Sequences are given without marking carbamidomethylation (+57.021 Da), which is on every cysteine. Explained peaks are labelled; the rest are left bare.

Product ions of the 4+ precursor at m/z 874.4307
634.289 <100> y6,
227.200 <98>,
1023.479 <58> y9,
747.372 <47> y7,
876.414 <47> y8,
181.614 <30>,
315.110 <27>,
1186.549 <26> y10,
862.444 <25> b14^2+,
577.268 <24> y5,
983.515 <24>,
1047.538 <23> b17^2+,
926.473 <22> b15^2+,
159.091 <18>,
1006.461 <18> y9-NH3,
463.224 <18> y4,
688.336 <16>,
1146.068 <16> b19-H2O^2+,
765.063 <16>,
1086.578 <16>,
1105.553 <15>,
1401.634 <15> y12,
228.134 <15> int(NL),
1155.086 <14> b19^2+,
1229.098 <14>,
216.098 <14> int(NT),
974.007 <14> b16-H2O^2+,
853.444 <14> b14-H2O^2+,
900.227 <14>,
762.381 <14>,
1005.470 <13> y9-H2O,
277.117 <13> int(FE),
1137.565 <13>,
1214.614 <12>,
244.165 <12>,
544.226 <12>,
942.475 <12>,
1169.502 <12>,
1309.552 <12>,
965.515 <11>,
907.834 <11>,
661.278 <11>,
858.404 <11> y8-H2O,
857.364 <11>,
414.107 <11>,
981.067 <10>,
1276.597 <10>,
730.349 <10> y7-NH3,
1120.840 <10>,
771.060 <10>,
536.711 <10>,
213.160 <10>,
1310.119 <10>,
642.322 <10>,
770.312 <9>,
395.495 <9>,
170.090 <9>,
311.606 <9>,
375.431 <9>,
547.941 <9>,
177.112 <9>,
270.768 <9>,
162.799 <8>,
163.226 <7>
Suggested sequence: EAYKFQENLIRTMVQIENTYFELGNSSNR
Reliability: 0.90
PTMs: none | Monoisotopic mass: 3493.6936 Da | Precursor mass error: +0.0 ppm | Share of listed intensity explained: 48% | Bonds covered: 10 of 28 | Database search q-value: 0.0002 | Protein match: TRPL translocation defect protein 14 (Ttd14, Q7K556) | Measured neutral mass: 3493.694 Da | Order not shown by the fragments: E1-V14, I16-E17, N18-T19, S26-R29

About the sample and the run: The biological material was derived from Drosophila melanogaster. Sample conditions: material: ovary; extract: streptavidin-enriched biotinylated peptides. The protein sample was treated with trypsin for digestion. Instrument: Orbitrap Eclipse; fragmentation: HCD.